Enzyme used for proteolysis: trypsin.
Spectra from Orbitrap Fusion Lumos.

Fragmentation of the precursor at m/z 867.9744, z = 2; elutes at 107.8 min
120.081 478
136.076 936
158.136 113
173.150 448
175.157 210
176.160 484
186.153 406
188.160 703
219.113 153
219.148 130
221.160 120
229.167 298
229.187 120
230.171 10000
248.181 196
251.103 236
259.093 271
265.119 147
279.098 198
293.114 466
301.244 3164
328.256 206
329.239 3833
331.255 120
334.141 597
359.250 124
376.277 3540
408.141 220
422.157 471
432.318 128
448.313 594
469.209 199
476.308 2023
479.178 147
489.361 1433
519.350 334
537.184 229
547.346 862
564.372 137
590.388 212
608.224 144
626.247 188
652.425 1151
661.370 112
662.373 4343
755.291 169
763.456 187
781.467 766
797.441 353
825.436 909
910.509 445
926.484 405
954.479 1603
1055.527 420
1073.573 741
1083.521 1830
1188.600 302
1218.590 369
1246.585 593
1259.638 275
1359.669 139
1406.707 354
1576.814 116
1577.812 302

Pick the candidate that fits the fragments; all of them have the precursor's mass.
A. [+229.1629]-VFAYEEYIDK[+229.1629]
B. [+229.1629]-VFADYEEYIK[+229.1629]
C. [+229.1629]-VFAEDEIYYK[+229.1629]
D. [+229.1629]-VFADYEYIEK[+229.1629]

Option B.

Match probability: 99%
Explained peaks: imm F 120.081; imm Y 136.076; FA internal 219.113; intact tag 230.171; DY-CO internal 251.103; EE internal 259.093; YE-CO internal 265.119; DY internal 279.098; YE internal 293.114; a(1) 301.244; b(1) 329.239; FAD internal 334.141; y(1)-NH3 359.250; y(1) 376.277; DYE internal 408.141; YEE internal 422.157; a(2) 448.313; b(2) 476.308; ADYE internal 479.178; y(2) 489.361; a(3) 519.350; DYEE internal 537.184; b(3) 547.346; y(3) 652.425; b(4) 662.373; y(4)-H2O 763.456; y(4) 781.467; a(5) 797.441; b(5) 825.436; y(5) 910.509; a(6) 926.484; b(6) 954.479; a(7) 1055.527; y(6) 1073.573; b(7) 1083.521; y(7) 1188.600; a(8) 1218.590; b(8) 1246.585; y(8) 1259.638; b(9) 1359.669; y(9) 1406.707